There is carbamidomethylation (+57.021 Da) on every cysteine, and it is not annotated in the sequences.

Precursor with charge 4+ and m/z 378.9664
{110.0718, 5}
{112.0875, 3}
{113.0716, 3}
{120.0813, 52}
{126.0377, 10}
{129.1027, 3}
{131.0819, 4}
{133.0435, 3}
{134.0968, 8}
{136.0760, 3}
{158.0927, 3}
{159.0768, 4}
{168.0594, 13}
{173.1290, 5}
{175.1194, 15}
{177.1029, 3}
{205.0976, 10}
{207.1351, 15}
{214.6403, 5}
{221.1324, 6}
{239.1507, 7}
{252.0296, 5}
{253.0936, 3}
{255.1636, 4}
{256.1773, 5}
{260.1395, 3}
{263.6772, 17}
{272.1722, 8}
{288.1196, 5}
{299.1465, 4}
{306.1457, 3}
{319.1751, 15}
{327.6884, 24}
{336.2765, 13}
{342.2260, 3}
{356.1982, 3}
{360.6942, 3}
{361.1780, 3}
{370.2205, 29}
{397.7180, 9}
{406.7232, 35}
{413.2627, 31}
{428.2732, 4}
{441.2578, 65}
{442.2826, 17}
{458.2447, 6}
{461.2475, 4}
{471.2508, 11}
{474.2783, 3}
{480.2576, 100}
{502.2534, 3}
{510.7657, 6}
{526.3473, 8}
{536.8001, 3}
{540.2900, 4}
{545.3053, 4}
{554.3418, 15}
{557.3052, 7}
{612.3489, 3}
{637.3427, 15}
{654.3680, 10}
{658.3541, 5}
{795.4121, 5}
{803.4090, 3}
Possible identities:
#1 VRNAIFGTPERPR (prob. 0.99)
PTMs: none | Calculated monoisotopic mass: 1511.8321 Da | Backbone bonds with an ion: 9 of 12 | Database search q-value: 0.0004 | Protein: Large ribosomal subunit protein uL18 (rplR, A0A0S4KYG6) | Location: 17-29 | Species: Candidatus Nitrospira | Precursor neutral mass: 1511.836 Da
Matched peaks: 480.26 [y8++]; 441.26 [b4]; 120.08 [imm(F)]; 406.72 [y7++]; 413.26 [a4]; 370.22 [b3]; 327.69 [y5++]; 637.34 [y5-NH3]; 319.18 [y5-NH3++]; 175.12 [y1]; 554.34 [b5]; 471.25 [y8-H2O++]; 205.10 [int(FG)]; 654.37 [y5]; 397.72 [y7-H2O++]; 272.17 [y2]; 526.35 [a5]; 239.15 [b2-NH3]; 221.13 [b4++]; 795.41 [y7-NH3]; 214.64 [y3++]; 256.18 [b2]; 540.29 [y4-NH3]; 159.08 [int(GT)]; 428.27 [y3]; 131.08 [int(GT-CO)]; 177.10 [b3-NH3++]; 112.09 [imm(R-NH3)]; 342.23 [a3]; 306.15 [int(FGT)]; 158.09 [y1-NH3]; 536.80 [y9++]

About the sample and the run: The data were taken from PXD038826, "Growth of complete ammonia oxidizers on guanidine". The sample analysed here came from Candidatus Nitrospira inopinata. Digestion of the proteins employed trypsin. Acquired on Q Exactive HF with HCD.